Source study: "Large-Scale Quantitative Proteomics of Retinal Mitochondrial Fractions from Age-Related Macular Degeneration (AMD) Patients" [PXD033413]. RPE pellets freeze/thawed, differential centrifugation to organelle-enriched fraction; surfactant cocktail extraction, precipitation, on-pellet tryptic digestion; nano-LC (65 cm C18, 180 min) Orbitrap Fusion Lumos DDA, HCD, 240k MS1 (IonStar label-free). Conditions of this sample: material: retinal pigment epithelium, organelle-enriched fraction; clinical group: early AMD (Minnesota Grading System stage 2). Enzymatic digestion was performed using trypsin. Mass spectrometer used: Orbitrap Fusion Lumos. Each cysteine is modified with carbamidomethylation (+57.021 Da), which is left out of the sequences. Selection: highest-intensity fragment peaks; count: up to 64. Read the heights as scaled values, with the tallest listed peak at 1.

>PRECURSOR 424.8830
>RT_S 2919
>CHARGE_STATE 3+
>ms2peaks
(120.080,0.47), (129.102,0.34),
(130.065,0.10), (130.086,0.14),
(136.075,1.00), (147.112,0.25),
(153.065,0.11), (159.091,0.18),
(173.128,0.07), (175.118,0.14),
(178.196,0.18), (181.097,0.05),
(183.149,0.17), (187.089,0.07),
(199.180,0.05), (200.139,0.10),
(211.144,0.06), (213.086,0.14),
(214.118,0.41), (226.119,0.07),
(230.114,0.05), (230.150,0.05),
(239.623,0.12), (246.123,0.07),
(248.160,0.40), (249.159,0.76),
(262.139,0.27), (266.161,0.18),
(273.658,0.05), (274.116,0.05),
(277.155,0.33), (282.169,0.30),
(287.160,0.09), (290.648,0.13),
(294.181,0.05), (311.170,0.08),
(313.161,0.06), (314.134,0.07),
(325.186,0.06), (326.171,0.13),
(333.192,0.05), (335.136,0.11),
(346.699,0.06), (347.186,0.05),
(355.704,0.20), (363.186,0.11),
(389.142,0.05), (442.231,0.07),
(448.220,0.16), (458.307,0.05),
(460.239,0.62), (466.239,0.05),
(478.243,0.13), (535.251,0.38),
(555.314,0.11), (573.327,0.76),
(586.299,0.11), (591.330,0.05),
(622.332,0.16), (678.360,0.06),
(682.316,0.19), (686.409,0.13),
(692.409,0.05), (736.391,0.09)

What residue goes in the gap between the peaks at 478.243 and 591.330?
Measured gap 113.087 versus residue mass 113.084: a match to leucine or isoleucine (L/I).

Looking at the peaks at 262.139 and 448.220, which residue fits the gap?
Gap 186.081: tryptophan (W), residue mass 186.079.

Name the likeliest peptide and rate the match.
HKPDLFSWDK
Confidence: 0.99
Runners-up: none

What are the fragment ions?
120.080 is immonium F | 535.251 is y4 | 129.102 is y1-H2O | 262.139 is y2 | 147.112 is y1 | 682.316 is y5 | 266.161 is b2 | 159.091 is immonium W | 448.220 is y3 | 130.086 is y1-NH3 | 326.171 is internal-PDL | 478.243 is b4 | 239.623 is b4++ | 287.160 is b5-H2O++ | 389.142 is internal-SWD | 591.330 is b5

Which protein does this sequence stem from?
Utrophin (UTRN, P46939), residues 192 to 201.

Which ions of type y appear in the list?
y1, y2, y3, y4 and y5.